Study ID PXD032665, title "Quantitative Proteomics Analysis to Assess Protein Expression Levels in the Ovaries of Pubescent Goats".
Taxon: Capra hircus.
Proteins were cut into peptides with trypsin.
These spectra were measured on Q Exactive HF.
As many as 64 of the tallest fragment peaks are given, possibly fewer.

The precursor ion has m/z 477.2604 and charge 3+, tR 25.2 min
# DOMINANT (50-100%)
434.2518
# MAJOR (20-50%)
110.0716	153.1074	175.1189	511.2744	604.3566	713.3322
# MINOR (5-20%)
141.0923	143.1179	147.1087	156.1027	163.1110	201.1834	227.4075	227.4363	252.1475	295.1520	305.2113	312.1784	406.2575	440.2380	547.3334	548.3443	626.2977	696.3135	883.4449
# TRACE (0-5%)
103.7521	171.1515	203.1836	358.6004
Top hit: [+304.2054]-EIGISDAQHR
Confidence: 0.99
Not ruled out: none
PTMs: an iTRAQ 8-plex tag on the N-terminus | Chemical formula: C53[13C]7H100N19[15N]O20 | Theoretical neutral mass: 1428.7628 Da | Protein match: Ankyrin repeat and SAM domain-containing protein 1A (ANKS1A, A0A452FQP7) | Order not fixed by the main ion series: none
Fragment annotation:
| m/z | ion |
|---|---|
| 175.1189 | y1 |
| 312.1784 | y2 |
| 440.2380 | y3 |
| 511.2744 | y4 |
| 626.2977 | y5 |
| 713.3322 | y6 |
| 883.4449 | y8 |
| 434.2518 | b1 |
| 547.3334 | b2 |
| 604.3566 | b3 |
| 295.1520 | y2-NH3 |
| 696.3135 | y6-NH3 |
| 406.2575 | a1 |
| 110.0716 | immonium H |
| 305.2113 | cleaved tag |